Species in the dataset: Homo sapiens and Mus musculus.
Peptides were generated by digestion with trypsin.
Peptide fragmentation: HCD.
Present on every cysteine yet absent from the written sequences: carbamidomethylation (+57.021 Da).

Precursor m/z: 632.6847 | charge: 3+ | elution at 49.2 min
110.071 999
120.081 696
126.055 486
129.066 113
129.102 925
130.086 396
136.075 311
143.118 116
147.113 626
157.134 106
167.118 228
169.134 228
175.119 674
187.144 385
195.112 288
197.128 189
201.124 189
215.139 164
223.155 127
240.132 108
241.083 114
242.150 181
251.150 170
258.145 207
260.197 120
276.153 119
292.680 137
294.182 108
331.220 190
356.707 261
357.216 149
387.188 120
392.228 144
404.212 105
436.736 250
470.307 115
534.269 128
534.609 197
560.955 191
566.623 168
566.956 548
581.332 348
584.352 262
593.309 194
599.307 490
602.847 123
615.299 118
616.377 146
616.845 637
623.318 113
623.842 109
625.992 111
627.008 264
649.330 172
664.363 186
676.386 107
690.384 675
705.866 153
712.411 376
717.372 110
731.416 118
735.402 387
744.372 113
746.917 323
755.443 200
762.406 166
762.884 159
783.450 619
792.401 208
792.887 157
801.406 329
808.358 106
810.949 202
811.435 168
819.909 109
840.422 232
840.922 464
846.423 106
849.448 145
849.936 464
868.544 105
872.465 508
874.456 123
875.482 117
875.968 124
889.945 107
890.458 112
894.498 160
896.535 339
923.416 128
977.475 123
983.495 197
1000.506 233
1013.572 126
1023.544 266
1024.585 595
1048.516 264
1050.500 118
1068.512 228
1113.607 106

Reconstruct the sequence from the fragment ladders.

Neutral precursor mass: 1895.032 Da, from m/z 632.6847 at charge 3+.

For the y series, read from the C-terminus and start from water plus a proton (19.018):
y1 147.113: +128.095 = K
y2 276.153: +129.040 = E
y3 404.212: +128.059 = Q
y5 664.363: +260.151 = a gap that may be F + L/I (this step gives no order)
y6 735.402: +71.039 = A
y7 872.465: +137.063 = H
y8 1000.506: +128.041 = Q
y9 1113.607: +113.101 = L/I
Delta mass, final y ion to intact peptide (MH+): 782.43 = a stretch that the mass alone does not identify

b-ion series, N-terminus onward, starting at 1.007 (a proton):
b(n) 470.307: +469.300 = a stretch that the mass alone does not identify
b(n) 584.352: +114.045 = N
b(n) 712.411: +128.059 = Q
b(n) 783.450: +71.039 = A
b(n) 896.535: +113.085 = L/I
b(n) 1024.585: +128.050 = Q

These steps get as far as [469.300]NQALQHA[260.151]QEK, leaving the gaps open. Each L may be isoleucine.

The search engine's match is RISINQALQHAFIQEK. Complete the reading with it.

469.300 = RISI (calculated 469.301)
260.151 = FI (calculated 260.152)
Peptide mass: 1895.038 Da (calculated).

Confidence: very strong
Ion assignments: 110.07: Imm-H; 129.10: y1-H2O; 120.08: Imm-F; 690.38: b12++; 616.85: b11++; 147.11: y1; 783.45: b7; 1024.59: b9; 872.47: y7; 130.09: y1-NH3; 735.40: y6; 712.41: b6; 581.33: b10++; 896.54: b8; 746.92: b13++; 627.01: precursor-NH3+++; 584.35: b5; 356.71: b6++; 436.74: y7++; 1000.51: y8; 258.15: y2-H2O; 810.95: b14++; 983.50: y8-NH3; 201.12: internal-IS; 664.36: y5; 242.15: internal-LQ; 392.23: b7++; 292.68: b5++; 387.19: y3-NH3; 276.15: y2; 875.48: b15++; 470.31: b4; 1113.61: y9; 404.21: y3